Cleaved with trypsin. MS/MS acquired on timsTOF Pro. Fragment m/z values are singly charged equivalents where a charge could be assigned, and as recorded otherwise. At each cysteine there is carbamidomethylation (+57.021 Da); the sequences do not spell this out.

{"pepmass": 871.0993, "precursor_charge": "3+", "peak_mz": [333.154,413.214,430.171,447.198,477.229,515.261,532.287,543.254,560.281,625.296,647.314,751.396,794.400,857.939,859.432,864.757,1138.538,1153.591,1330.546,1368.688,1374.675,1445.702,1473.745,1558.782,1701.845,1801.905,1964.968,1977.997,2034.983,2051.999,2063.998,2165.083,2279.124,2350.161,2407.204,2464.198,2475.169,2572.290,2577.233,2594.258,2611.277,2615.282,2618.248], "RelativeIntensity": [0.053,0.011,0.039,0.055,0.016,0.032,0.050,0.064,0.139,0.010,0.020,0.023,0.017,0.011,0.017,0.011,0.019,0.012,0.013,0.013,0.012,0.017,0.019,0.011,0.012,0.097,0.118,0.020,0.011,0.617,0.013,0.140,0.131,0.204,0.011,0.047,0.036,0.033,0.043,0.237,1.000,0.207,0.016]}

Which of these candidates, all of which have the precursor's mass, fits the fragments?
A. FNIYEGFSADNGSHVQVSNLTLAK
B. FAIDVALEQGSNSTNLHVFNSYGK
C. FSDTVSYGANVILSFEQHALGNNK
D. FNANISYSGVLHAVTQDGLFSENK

Choice D, FNANISYSGVLHAVTQDGLFSENK. Counting the matched b and y ions gives 2 for A, 2 for B, 1 for C and 19 for D.

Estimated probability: 99%
Assigned peaks: 2611.277 = precursor+, 2051.999 = y19+, 2350.161 = y22+, 2165.083 = y20+, 560.281 = b5+, 2279.124 = y21+, 1964.968 = y18+, 1801.905 = y17+, 543.254 = b5-NH3+, 447.198 = b4+, 333.154 = b3+, 532.287 = a5+, 2464.198 = y23+, 430.171 = b4-NH3+, 647.314 = b6+, 1473.745 = b14+, 1138.538 = y10+, 1445.702 = y13+, 794.400 = y7+, 477.229 = y4+, 1374.675 = b13+, 2034.983 = y19-NH3+, 1558.782 = y14+, 857.939 = y16++, 413.214 = int. NANI